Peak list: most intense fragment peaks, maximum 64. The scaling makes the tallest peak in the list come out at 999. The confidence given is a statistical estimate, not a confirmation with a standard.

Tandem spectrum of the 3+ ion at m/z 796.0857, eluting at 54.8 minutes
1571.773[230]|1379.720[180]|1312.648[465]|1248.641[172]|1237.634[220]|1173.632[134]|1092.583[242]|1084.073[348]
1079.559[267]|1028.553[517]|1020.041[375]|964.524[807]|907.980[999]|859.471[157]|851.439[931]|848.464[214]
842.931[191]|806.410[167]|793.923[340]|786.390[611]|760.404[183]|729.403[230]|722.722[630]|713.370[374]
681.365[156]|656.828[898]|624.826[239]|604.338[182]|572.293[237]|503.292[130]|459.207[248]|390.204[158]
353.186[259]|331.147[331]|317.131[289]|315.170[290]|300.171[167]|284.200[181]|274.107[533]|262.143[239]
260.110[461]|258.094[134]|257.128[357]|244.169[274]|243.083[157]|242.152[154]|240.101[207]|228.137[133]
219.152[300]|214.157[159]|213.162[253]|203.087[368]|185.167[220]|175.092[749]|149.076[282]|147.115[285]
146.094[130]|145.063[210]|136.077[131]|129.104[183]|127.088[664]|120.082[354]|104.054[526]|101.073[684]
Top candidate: AMQQLIDEQRPIDMLTLQDK, very strong, 99%
PTMs: none
Formula: C101H172N28O34S2
Precursor error: +13.4 ppm
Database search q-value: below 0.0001
Order not shown by the fragments: A1-M2, Q9-R10, P11-D13, M14-L15
Fragment ions: y1 = 147.115, y2 = 262.143, y3 = 390.204, y4 = 503.292, y5 = 604.338, y7 = 848.464, y10 = 1173.632, y12 2+ = 729.403, y13 2+ = 793.923, y14 2+ = 851.439, y15 2+ = 907.980, y16 2+ = 964.524, y17 2+ = 1028.553, y18 2+ = 1092.583, b2 = 203.087, b3 = 331.147, b4 = 459.207, b5 = 572.293, y1-H2O = 129.104, y14-NH3 2+ = 842.931, y17-NH3 2+ = 1020.041, y18-NH3 2+ = 1084.073, a2 = 175.092, internal QL-CO = 214.157, internal QL = 242.152, internal QQ = 257.128, internal MQ = 260.110, immonium Q = 101.073, immonium M = 104.054
Further peaks fit a co-eluting peptide: IVAAGTGYVLNDGSVR (2+), giving b2 = 213.162, b3 = 284.200, y7 = 760.404, y8 = 859.471, y10 = 1079.559, y12 = 1237.634

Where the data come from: Sample conditions: material: bacterial cells; medium: meat simulation medium; time: exponential growth phase. The digest was prepared with trypsin. Spectra were acquired by HCD fragmentation; the instrument was Q Exactive HF-X.